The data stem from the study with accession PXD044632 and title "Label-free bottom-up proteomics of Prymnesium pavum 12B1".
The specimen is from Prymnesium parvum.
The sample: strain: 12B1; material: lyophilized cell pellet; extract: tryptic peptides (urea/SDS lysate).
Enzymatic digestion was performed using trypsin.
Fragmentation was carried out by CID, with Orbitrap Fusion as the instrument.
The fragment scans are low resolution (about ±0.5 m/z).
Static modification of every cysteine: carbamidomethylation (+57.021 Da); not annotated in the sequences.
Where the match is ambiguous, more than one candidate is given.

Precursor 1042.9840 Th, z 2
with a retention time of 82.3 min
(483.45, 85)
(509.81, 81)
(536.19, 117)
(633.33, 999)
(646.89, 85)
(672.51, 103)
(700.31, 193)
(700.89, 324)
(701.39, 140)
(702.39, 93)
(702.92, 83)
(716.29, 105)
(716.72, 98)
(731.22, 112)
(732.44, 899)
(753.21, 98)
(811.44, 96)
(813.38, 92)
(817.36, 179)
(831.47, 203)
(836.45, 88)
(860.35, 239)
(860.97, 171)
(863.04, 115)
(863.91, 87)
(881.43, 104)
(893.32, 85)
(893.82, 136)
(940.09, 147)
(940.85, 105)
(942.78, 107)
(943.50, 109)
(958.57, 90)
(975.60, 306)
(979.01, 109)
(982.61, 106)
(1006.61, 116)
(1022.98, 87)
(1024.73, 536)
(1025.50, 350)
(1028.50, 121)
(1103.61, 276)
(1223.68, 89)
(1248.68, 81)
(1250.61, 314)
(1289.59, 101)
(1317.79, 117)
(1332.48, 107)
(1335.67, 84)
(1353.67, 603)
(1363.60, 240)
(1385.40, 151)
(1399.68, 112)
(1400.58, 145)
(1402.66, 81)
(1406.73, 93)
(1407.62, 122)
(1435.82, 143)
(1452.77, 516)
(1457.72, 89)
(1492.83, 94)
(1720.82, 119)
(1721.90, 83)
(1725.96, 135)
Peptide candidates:
  AGSFETELFKQDVPGGCSR - almost certain
Calculated monoisotopic mass: 2083.9633 Da | Mass error: -4.7 ppm | Explained intensity: 44% | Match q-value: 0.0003
Explained peaks:
(483.45, 85) "unassigned"
(509.81, 81) "unassigned"
(536.19, 117) "y5"
(633.33, 999) "y6"
(646.89, 85) "unassigned"
(672.51, 103) "unassigned"
(700.31, 193) "unassigned"
(700.89, 324) "unassigned"
(701.39, 140) "unassigned"
(702.39, 93) "unassigned"
(702.92, 83) "unassigned"
(716.29, 105) "unassigned"
(716.72, 98) "unassigned"
(731.22, 112) "unassigned"
(732.44, 899) "y7"
(753.21, 98) "unassigned"
(811.44, 96) "unassigned"
(813.38, 92) "unassigned"
(817.36, 179) "b8-H2O"
(831.47, 203) "unassigned"
(836.45, 88) "unassigned"
(860.35, 239) "unassigned"
(860.97, 171) "unassigned"
(863.04, 115) "unassigned"
(863.91, 87) "unassigned"
(881.43, 104) "unassigned"
(893.32, 85) "unassigned"
(893.82, 136) "unassigned"
(940.09, 147) "unassigned"
(940.85, 105) "unassigned"
(942.78, 107) "unassigned"
(943.50, 109) "unassigned"
(958.57, 90) "unassigned"
(975.60, 306) "y9"
(979.01, 109) "y17^2+"
(982.61, 106) "b9"
(1006.61, 116) "unassigned"
(1022.98, 87) "unassigned"
(1024.73, 536) "unassigned"
(1025.50, 350) "unassigned"
(1028.50, 121) "unassigned"
(1103.61, 276) "y10"
(1223.68, 89) "unassigned"
(1248.68, 81) "unassigned"
(1250.61, 314) "y11"
(1289.59, 101) "unassigned"
(1317.79, 117) "unassigned"
(1332.48, 107) "unassigned"
(1335.67, 84) "b12-H2O"
(1353.67, 603) "b12"
(1363.60, 240) "y12"
(1385.40, 151) "unassigned"
(1399.68, 112) "unassigned"
(1400.58, 145) "unassigned"
(1402.66, 81) "unassigned"
(1406.73, 93) "unassigned"
(1407.62, 122) "unassigned"
(1435.82, 143) "b13-NH3"
(1452.77, 516) "b13"
(1457.72, 89) "unassigned"
(1492.83, 94) "y13"
(1720.82, 119) "unassigned"
(1721.90, 83) "unassigned"
(1725.96, 135) "unassigned"